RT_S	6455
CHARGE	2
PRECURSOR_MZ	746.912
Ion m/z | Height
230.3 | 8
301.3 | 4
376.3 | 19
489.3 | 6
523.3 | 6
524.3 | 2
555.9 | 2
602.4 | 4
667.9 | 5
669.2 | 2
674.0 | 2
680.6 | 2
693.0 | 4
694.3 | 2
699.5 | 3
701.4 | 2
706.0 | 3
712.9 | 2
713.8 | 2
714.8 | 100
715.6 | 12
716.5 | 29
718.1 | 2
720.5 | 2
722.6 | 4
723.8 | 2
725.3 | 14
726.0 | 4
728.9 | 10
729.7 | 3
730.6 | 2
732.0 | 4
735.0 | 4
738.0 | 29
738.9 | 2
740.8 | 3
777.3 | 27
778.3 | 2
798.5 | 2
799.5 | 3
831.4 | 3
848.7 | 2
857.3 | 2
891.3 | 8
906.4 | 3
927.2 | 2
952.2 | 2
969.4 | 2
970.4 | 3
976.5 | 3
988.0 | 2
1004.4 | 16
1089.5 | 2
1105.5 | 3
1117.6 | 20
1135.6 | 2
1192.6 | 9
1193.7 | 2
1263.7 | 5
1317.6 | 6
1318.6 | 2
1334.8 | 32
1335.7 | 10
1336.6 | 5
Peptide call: [TMT6plex]-ASGGC[Carbamidomethyl]DNLIK[TMT6plex] 99%
Modified residues: a TMT 6/10/11-plex tag on the N-terminus, carbamidomethylation on C5 and a TMT 6/10/11-plex tag on K10
Bonds covered: 7 of 9
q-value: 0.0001
Protein match: Protein SEC13 homolog (Sec13, Q5XFW8)
Cleavage: one end was not made by the enzyme
Residues the ladder does not order: G3-C5
Peak annotations:
716.5 y4
738.0 p-H2O²⁺
777.3 b6
1117.6 b9
376.3 y1
1004.4 b8
1192.6 y9
891.3 b7
489.3 y2
602.4 y3
301.3 b1
976.5 a8
831.4 y5
1105.5 y8
699.5 y4-NH3
778.3 b6+i
1089.5 a9
1193.7 y9+i

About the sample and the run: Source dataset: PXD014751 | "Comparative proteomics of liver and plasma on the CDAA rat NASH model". Species sampled: Rattus norvegicus. Experimental condition: strain: Han Wistar (RjHan:WI); time: 12 weeks on diet; diet: CDAA and CSAA animals mixed in one TMT plex. Enzyme used for proteolysis: trypsin. Fragmentation: CID; instrument: Orbitrap Fusion Lumos. Fragment m/z values are accurate only to about 0.5.